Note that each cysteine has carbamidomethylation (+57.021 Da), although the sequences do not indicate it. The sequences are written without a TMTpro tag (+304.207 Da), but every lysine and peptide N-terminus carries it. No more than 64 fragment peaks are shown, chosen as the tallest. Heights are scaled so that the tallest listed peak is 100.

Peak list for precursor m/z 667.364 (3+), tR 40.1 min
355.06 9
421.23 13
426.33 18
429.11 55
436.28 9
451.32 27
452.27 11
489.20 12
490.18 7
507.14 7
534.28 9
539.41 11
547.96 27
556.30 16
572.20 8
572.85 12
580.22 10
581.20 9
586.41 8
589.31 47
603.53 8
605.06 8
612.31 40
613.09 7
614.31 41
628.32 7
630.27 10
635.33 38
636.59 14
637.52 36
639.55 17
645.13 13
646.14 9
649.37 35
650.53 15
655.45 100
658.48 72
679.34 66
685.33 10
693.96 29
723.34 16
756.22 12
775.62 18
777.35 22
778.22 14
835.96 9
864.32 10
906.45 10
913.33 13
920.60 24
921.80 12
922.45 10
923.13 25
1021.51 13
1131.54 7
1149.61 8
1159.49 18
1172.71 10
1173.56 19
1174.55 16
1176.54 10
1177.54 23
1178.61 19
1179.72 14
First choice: LAPHQQDEYYK (confidence 99%)
Molecular formula: C79[13C]14H140N18[15N]4O26
Intensity explained: 28%
Cleavages seen: 9 of 10
Protein: Phosphatidylcholine-sterol acyltransferase (Lcat, P16301)
Location: 172-182
Taxon: Mus musculus
Neutral mass: 1999.070 Da
What each peak is:
m/z 426.33: b5^2
m/z 451.32: y1
m/z 452.27: y1 13C
m/z 489.20: b2
m/z 547.96: b7^2
m/z 586.41: b3
m/z 603.53: b8-H2O^2
m/z 612.31: b8^2
m/z 614.31: y2
m/z 639.55: y7^2
m/z 693.96: b9^2
m/z 723.34: b4
m/z 756.22: y9^2
m/z 775.62: b10^2
m/z 777.35: y3
m/z 778.22: y3 13C
m/z 906.45: y4
m/z 1021.51: y5
m/z 1131.54: y6-H2O
m/z 1149.61: y6

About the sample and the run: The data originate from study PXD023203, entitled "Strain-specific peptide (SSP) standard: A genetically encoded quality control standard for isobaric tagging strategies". The sample was taken from Mus musculus. The sample: material: liver; mixed channels: liver from 8 mouse strains (129S1/SvImJ, A/J, C57BL/6J, CAST/EiJ, NOD/ShiLtJ, NZO/HlLtJ, PWK/PhJ, WSB/EiJ). Cleavage enzyme: trypsin. Mass spectrometer Orbitrap Eclipse, fragmentation CID. Fragments were measured at unit resolution, so match them within 0.5 m/z.